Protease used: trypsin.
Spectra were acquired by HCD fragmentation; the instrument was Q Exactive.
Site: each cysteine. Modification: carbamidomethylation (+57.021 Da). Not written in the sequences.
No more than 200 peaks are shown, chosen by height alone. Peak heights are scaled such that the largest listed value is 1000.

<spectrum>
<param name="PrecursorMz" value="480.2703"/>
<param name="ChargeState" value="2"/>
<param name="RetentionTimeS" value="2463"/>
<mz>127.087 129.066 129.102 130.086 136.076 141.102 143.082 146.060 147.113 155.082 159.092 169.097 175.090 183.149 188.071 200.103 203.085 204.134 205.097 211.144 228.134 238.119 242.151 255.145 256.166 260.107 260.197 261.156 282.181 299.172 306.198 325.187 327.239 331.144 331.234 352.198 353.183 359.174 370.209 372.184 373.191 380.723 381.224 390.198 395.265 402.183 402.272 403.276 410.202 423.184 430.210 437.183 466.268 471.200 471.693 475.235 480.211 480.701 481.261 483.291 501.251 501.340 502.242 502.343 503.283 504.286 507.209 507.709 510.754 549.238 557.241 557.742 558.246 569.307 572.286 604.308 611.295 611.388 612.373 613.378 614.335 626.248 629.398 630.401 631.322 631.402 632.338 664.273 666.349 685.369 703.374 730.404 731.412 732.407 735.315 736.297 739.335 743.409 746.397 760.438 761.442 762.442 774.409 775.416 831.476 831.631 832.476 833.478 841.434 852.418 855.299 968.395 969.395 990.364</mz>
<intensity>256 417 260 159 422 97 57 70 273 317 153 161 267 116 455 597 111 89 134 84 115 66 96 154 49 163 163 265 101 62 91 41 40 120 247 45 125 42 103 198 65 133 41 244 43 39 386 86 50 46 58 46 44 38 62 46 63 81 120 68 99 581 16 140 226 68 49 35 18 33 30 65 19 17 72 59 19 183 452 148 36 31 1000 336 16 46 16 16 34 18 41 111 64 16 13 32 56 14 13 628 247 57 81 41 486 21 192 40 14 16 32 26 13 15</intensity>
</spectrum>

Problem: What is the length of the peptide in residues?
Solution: Residues: 10.

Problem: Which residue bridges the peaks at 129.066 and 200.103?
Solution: A residue mass of 71.037, that of alanine (A), matches the observed gap of 71.037.

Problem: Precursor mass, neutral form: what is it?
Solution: The value is 958.526 Da, the product of (m/z − 1.00728) and 2.

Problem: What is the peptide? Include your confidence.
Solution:
1. GAAMQVAALK (confidence 99%)

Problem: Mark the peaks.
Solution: 129.066 b2, 129.102 y1-18, 130.086 y1-17, 143.082 int. AA, 147.113 y1, 175.090 int. AM-28, 200.103 b3, 203.085 int. AM, 228.134 int. QV, 242.151 int. VAA, 256.166 int. AAL, 260.107 int. MQ, 260.197 y2, 299.172 int. QVA, 331.144 b4, 331.234 y3, 359.174 int. MQV, 370.209 int. QVAA, 380.723 y7^2+, 381.224 y7^2+ M+1, 402.183 int. AAMQ, 402.272 y4, 403.276 y4 M+1, 430.210 int. AMQV, 501.340 y5, 502.343 y5 M+1, 611.295 b7-18, 612.373 y6-17, 613.378 y6-17 M+1, 629.398 y6, 630.401 y6 M+1, 631.402 y6 M+2, 743.409 y7-17, 760.438 y7, 761.442 y7 M+1, 762.442 y7 M+2, 831.476 y8, 832.476 y8 M+1, 833.478 y8 M+2

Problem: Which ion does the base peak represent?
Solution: What appears at m/z 629.398 is y6, namely the last 6 residues (QVAALK), charge 1+.

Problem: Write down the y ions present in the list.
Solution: y1, y2, y3, y4, y5, y6, y7 and y8.